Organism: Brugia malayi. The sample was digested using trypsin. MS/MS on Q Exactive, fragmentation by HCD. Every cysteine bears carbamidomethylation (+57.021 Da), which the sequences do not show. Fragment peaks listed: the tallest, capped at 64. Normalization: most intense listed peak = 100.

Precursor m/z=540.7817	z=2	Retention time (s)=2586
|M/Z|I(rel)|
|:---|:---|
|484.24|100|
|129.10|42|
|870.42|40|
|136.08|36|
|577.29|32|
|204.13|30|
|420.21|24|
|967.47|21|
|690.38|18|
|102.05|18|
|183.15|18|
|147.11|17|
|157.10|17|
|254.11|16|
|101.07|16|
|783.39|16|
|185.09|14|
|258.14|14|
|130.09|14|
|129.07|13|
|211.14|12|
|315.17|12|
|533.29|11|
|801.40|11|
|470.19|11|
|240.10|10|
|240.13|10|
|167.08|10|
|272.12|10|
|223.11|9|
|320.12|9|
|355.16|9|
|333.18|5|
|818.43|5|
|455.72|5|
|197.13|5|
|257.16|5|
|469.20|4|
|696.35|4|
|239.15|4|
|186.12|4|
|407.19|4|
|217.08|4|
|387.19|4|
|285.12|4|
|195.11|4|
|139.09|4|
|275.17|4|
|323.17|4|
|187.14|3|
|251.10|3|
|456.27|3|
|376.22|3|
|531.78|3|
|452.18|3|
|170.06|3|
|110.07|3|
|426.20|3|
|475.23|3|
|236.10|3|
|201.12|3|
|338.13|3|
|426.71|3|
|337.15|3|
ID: IPSSYISEGK [high, 99%]
Precursor error: -1.0 ppm
Intensity explained: 72%
Bond coverage: 9 of 9
Precursor neutral mass: 1079.549 Da
Order not fixed by the main ion series: none
Peak assignments: E immonium = 102.05, y1-H2O = 129.10, y1-NH3 = 130.09, Y immonium = 136.08, y1 = 147.11, PS-CO internal = 157.10, PS-H2O internal = 167.08, a2 = 183.15, PS internal = 185.09, y2-H2O = 186.12, IS internal = 201.12, y2 = 204.13, b2 = 211.14, SE internal = 217.08, SY-CO internal = 223.11, SY internal = 251.10, PSS-H2O internal = 254.11, y5-H2O^2 = 258.14, PSS internal = 272.12, y3-H2O = 315.17, SSY-H2O internal = 320.12, y3 = 333.18, SSY internal = 338.13, y4 = 420.21, y8-H2O^2 = 426.71, y9-H2O^2 = 475.23, y9^2 = 484.24, precursor-H2O^2 = 531.78, y5 = 533.29, y6 = 696.35, y7 = 783.39, y8 = 870.42, y9 = 967.47
Likely interfering peptide: QKDDLAEQLSNTQK/3 at m/z 539.94, with b2 = 257.16, y2 = 275.17, y3 = 376.22, y5 = 577.29, y6 = 690.38, y7 = 818.43